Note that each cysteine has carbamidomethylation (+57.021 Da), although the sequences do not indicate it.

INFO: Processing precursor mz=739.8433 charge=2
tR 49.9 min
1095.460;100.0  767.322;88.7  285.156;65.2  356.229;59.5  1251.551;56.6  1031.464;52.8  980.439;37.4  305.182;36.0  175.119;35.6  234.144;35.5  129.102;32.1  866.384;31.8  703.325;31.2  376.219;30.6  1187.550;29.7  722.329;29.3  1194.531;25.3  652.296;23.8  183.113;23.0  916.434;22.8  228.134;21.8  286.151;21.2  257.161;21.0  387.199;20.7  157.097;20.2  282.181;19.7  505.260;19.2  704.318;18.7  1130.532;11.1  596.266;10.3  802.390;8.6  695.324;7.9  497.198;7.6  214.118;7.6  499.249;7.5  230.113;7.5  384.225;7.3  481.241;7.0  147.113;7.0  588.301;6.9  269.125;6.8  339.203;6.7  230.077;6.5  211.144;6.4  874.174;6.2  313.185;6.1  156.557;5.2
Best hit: AGVGVDNVDM[Oxidation]EAASK
Probability: 99%
Modifications: oxidation on M10; Monoisotopic mass: 1477.6719 Da; Error: +0.1 ppm; Bonds covered: 13 of 14; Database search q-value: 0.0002; From protein: D-3-phosphoglycerate dehydrogenase (serA, B9L9K8); Position in protein: 71-85
Assigned peaks: y(1)-H2O at 129.10, y(1) at 147.11, internal GV at 157.10, internal NV at 214.12, b(3) at 228.13, internal DN at 230.08, internal AAS at 230.11, y(2) at 234.14, a(4) at 257.16, b(4) at 285.16, y(3) at 305.18, internal GVGV at 313.19, a(5) at 356.23, y(4) at 376.22, b(5) at 384.23, b(6)-H2O at 481.24, b(6) at 499.25, y(5) at 505.26, y(6)-CH4SO at 588.30, b(7)-NH3 at 596.27, y(6) at 652.30, y(7)-CH4SO at 703.33, y(14)++ at 704.32, y(7) at 767.32, y(8)-CH4SO at 802.39, y(8) at 866.38, y(9)-CH4SO at 916.43, y(9) at 980.44, y(10)-CH4SO at 1031.46, y(10) at 1095.46, y(11)-CH4SO at 1130.53, y(12)-CH4SO at 1187.55, y(11) at 1194.53, y(12) at 1251.55

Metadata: The biological material was derived from Nautilia sp. PV-1. Enzymatic digestion was performed using trypsin. Data were collected on Q Exactive HF.